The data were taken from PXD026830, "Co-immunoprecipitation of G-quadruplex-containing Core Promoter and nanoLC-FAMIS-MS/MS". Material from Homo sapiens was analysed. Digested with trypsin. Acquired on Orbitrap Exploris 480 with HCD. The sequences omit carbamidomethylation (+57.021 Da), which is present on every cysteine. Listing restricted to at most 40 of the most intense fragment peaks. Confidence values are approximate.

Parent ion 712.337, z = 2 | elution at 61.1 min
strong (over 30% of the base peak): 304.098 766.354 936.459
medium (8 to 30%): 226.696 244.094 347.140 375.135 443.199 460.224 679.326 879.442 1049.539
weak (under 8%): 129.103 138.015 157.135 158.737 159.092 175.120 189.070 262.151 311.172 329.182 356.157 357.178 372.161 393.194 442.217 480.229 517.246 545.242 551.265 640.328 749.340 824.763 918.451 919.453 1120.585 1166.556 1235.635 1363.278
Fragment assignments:
y1: 175.120
b2: 189.070
int GDA: 244.094
y2: 262.151
b3: 304.098
int ISQ-H2O: 311.172
int ISQ: 329.182
a4: 347.140
int GDAI: 357.178
b4: 375.135
y3: 393.194
y9-NH3++: 460.224
y4: 480.229
a6: 517.246
b6: 545.242
y5: 551.265
y6: 679.326
y7: 766.354
y8: 879.442
y9-H2O: 918.451
y9-H2O iso1: 919.453
y9: 936.459
y10: 1049.539
y11: 1120.585
Candidate sequences:
1) MGDAIGISQASMSR 99%
Mods: none
Chemical formula: C56H98N18O21S2
Monoisotopic mass: 1422.6595 Da
Explained intensity: 85%
Bond coverage: 12 of 13
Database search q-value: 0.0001
From protein: Putative nuclease HARBI1 (HARBI1, Q96MB7)
Residues: 89-102
Protein's organism: Homo sapiens
Order not fixed by the main ion series: M1-G2